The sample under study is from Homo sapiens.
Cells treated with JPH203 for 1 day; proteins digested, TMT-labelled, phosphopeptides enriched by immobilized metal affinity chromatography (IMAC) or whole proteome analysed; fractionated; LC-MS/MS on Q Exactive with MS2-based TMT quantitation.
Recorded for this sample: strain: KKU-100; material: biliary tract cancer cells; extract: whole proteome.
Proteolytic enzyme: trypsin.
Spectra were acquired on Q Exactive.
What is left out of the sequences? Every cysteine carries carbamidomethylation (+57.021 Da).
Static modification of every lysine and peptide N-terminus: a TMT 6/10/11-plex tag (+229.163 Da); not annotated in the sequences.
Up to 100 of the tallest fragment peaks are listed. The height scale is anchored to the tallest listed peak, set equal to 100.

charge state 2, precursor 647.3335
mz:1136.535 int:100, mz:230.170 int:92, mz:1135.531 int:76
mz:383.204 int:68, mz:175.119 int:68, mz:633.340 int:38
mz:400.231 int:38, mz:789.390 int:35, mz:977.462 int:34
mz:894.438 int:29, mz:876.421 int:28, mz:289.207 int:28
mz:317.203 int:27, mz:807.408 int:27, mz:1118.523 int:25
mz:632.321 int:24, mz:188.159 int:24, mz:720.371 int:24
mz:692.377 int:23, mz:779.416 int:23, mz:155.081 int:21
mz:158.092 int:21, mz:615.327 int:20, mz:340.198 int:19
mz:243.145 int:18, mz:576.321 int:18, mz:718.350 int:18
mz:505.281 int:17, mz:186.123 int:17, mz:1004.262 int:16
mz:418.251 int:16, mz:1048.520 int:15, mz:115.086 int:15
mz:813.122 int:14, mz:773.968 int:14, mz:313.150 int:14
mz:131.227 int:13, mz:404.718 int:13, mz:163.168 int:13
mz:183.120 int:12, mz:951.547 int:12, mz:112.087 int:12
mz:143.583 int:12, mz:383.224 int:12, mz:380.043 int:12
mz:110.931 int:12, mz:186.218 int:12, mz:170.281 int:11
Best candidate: STSAGSSSPGAR
Confidence: very strong
Mods: only the fixed ones; Formula: C48[13C]4H89N16[15N]O21; Cleavages seen: 10 of 11; Protein: Aspartyl/asparaginyl beta-hydroxylase (ASPH, Q12797); Organism: Homo sapiens; Precursor neutral mass: 1292.652 Da
Peak identities: 230.170 intact tag, 383.204 y4-NH3, 175.119 y1, 633.340 b5, 400.231 y4, 789.390 y9, 977.462 y11, 894.438 b8, 876.421 y10, 289.207 a1, 317.203 b1, 807.408 b7, 720.371 b6, 692.377 a6, 779.416 a7, 155.081 int(PG), 158.092 y1-NH3, 615.327 b5-H2O, 576.321 b4, 718.350 y8, 505.281 b3, 418.251 b2, 1048.520 b10, 313.150 int(SPGA), 112.087 Imm-R-NH3